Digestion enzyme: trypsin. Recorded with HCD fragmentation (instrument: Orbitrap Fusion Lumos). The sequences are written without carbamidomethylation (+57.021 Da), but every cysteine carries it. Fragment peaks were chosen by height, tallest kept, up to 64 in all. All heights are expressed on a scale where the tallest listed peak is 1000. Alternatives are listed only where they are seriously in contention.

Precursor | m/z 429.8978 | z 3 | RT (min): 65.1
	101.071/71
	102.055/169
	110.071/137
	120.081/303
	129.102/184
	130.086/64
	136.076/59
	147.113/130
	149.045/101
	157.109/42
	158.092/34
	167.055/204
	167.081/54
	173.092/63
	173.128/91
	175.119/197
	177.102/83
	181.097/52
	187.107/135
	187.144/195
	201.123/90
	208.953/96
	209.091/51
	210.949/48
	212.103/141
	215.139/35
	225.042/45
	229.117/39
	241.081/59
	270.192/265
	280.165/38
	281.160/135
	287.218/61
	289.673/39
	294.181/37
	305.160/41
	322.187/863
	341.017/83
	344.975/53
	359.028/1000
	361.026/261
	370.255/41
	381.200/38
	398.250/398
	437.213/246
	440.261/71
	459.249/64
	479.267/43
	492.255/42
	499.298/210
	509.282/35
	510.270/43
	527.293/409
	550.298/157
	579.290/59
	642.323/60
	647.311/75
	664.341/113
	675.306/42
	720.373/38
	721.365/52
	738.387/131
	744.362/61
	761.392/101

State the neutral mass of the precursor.
1286.672 Da, the result of (m/z minus 1.00728) times 3.

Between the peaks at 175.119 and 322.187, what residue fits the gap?
Observed 147.068, residue mass 147.068, matched to phenylalanine (F).

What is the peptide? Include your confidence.
1) RLQEPNLDFR (0.99)

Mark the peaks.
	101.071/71 immonium Q
	102.055/169 immonium E
	110.071/137 ?
	120.081/303 immonium F
	129.102/184 ?
	130.086/64 ?
	136.076/59 ?
	147.113/130 ?
	149.045/101 ?
	157.109/42 y1-H2O
	158.092/34 y1-NH3
	167.055/204 ?
	167.081/54 ?
	173.092/63 ?
	173.128/91 ?
	175.119/197 y1
	177.102/83 ?
	181.097/52 ?
	187.107/135 ?
	187.144/195 ?
	201.123/90 internal-LD-CO
	208.953/96 ?
	209.091/51 ?
	210.949/48 ?
	212.103/141 internal-PN
	215.139/35 ?
	225.042/45 ?
	229.117/39 internal-LD
	241.081/59 ?
	270.192/265 b2
	280.165/38 ?
	281.160/135 ?
	287.218/61 ?
	289.673/39 ?
	294.181/37 ?
	305.160/41 y2-NH3
	322.187/863 y2
	341.017/83 ?
	344.975/53 ?
	359.028/1000 ?
	361.026/261 ?
	370.255/41 a3
	381.200/38 y6++
	398.250/398 b3
	437.213/246 y3
	440.261/71 ?
	459.249/64 ?
	479.267/43 ?
	492.255/42 ?
	499.298/210 a4
	509.282/35 b4-H2O
	510.270/43 b4-NH3
	527.293/409 b4
	550.298/157 y4
	579.290/59 ?
	642.323/60 ?
	647.311/75 y5-NH3
	664.341/113 y5
	675.306/42 ?
	720.373/38 b6-H2O
	721.365/52 b6-NH3
	738.387/131 b6
	744.362/61 y6-NH3
	761.392/101 y6

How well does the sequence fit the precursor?
m/z calculated: 429.8983. Resulting error: -1.2 ppm.

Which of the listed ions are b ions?
b2, b3, b4 and b6.